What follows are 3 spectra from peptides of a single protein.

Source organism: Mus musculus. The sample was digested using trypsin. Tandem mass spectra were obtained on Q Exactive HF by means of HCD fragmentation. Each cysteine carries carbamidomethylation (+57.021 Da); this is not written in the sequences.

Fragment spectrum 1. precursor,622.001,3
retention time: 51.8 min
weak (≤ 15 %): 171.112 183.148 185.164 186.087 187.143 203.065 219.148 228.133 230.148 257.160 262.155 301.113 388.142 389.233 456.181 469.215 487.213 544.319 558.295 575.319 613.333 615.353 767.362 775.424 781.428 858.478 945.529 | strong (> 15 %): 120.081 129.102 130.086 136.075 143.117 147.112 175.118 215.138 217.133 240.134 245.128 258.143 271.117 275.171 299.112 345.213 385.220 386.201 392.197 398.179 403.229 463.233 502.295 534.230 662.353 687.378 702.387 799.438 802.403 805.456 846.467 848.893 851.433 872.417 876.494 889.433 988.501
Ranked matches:
#1 ITKPFFAAVSDGQVQQK (prob. 99%)
Ions assigned: 147.112 y1+, 275.171 y2+, 403.229 y3+, 502.295 y4+, 687.378 y6+, 802.403 y7+, 889.433 y8+, 988.501 y9+, 215.138 b2+, 805.456 b7+, 876.494 b8+, 129.102 y1-H2O+, 130.086 y1-NH3+, 257.160 y2-H2O+, 258.143 y2-NH3+, 385.220 y3-H2O+, 386.201 y3-NH3+, 613.333 y5-NH3+, 858.478 b8-H2O+, 187.143 a2+, 143.117 internal-AV-CO, 171.112 internal-AV, 186.087 internal-GQ, 203.065 internal-SD, 217.133 internal-PF-CO, 228.133 internal-QV, 230.148 internal-TK, 245.128 internal-PF, 301.113 internal-DGQ, 388.142 internal-SDGQ, 392.197 internal-PFF, 463.233 internal-PFFA, 120.081 immonium F

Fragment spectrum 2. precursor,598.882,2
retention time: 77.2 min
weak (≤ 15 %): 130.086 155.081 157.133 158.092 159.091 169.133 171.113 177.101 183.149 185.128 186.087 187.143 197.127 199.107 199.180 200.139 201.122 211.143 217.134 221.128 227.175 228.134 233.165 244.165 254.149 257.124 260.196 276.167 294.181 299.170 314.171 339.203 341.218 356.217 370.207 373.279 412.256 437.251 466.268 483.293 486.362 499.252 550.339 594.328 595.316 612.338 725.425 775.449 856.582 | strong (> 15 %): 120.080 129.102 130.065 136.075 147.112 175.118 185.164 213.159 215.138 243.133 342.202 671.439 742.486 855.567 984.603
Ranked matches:
#1 VLELAANILIK (prob. 99%)
Ions assigned: 147.112 y1+, 260.196 y2+, 373.279 y3+, 486.362 y4+, 671.439 y6+, 742.486 y7+, 855.567 y8+, 984.603 y9+, 213.159 b2+, 342.202 b3+, 129.102 y1-H2O+, 130.086 y1-NH3+, 185.164 a2+, 157.133 internal-LA-CO, 158.092 internal-AN-CO, 185.128 internal-LA, 186.087 internal-AN, 199.180 internal-IL-CO, 200.139 internal-NI-CO, 215.138 internal-LE-CO, 227.175 internal-IL, 228.134 internal-NI, 243.133 internal-LE, 257.124 internal-AAN, 299.170 internal-ANI, 314.171 internal-ELA, 341.218 internal-NIL, 356.217 internal-LEL, 370.207 internal-LAAN, 412.256 internal-ANIL

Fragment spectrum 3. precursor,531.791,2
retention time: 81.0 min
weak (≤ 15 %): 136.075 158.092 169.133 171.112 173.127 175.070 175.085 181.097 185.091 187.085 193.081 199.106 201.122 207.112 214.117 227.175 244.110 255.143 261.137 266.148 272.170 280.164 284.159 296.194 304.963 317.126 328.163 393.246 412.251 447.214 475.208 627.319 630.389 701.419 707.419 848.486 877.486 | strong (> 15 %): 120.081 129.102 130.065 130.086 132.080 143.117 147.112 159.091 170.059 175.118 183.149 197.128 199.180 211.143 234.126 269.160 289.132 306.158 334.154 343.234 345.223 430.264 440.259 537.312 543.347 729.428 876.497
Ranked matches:
#1 WFWLSPVK (prob. 99%)
Ions assigned: 147.112 y1+, 343.234 y3+, 430.264 y4+, 543.347 y5+, 729.428 y6+, 876.497 y7+, 334.154 b2+, 129.102 y1-H2O+, 130.086 y1-NH3+, 412.251 y4-H2O+, 306.158 a2+, 266.148 internal-SPV-H2O, 284.159 internal-SPV, 120.081 immonium F, 159.091 immonium W

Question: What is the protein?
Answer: HEAT repeat-containing protein 1 (Heatr1, G3X9B1).